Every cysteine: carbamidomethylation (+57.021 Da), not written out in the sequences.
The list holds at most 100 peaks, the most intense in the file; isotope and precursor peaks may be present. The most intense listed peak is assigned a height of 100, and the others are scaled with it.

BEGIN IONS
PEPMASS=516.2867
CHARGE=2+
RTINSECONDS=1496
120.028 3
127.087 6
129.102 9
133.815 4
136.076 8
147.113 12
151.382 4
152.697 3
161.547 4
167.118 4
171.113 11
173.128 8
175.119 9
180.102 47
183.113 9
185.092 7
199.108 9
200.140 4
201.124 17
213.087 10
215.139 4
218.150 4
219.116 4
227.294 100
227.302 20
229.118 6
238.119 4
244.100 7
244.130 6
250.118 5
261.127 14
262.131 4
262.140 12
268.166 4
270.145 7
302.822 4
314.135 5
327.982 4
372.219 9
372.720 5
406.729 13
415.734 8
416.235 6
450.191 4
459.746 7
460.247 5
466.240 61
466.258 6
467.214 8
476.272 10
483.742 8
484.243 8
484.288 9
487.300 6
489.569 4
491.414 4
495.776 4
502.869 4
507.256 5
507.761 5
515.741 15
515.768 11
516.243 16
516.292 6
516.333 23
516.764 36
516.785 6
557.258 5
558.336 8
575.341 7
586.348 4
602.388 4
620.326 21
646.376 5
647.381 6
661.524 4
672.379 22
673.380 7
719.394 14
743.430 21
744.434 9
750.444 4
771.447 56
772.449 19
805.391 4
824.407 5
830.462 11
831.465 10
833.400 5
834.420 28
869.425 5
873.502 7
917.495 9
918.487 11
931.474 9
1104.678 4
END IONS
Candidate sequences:
  IM[Oxidation]VNAALQR - 0.99
Molecular formula: C43H78N14O13S; Calculated mass: 1030.5594 Da; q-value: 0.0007; Species: Homo sapiens; Residues whose order the peaks leave open: A6-Q8
Peak identities:
* 175.119 = y1
* 261.127 = b2
* 262.131 = b2+i
* 459.746 = y8^2
* 460.247 = y8^2+i
* 484.288 = p-CH4SO^2
* 487.300 = y4
* 558.336 = y5
* 672.379 = y6
* 673.380 = y6+i
* 771.447 = y7
* 772.449 = y7+i
* 918.487 = y8
Probable second peptide in the scan: LSSPAVITDK/2 at m/z 515.79, with y1 147.113, b2 201.124, y2 262.140, y4 476.272, y5 575.341, y6 646.376, y7 743.430, y8 830.462, y9 917.495

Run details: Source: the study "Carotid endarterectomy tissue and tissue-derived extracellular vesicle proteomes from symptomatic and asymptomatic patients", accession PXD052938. The sample comes from Homo sapiens. The peptides result from digestion with trypsin. The measurements used Orbitrap Exploris 480 as the mass spectrometer and HCD for fragmentation.